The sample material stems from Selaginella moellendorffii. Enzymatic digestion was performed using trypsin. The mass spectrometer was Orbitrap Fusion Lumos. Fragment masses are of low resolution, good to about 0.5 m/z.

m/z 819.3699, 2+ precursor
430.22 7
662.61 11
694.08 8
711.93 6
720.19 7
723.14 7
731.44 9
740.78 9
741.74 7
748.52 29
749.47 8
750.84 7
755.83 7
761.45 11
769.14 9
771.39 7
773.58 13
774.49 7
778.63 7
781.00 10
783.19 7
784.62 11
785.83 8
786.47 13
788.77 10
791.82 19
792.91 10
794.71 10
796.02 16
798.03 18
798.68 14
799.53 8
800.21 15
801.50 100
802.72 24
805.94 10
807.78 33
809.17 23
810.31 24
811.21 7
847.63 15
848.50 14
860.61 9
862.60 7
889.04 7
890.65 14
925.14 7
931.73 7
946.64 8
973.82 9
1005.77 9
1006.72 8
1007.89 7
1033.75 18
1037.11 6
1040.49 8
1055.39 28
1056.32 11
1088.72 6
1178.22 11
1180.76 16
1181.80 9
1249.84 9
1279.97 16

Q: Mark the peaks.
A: y13^2+ = 740.78, y6 = 748.52, y6 13C = 749.47, y14^2+ = 769.14, b8-18 = 773.58, b8-18 13C = 774.49, y7 = 847.63, a9 = 862.60, b9 = 890.65, y8 = 946.64, y9 = 1033.75, y10 = 1180.76, y10 13C = 1181.80

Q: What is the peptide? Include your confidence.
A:
#1 TGAEVM(ox)SVVNEDENK 0.99

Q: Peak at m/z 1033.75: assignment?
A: The identity of the m/z 1033.75 peak is y9: the last 9 residues (SVVNEDENK), charge 1+.

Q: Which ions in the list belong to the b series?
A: b9.

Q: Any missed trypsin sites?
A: No missed cleavages.

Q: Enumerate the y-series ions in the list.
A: y6, y7, y8, y9, y10, y13 and y14.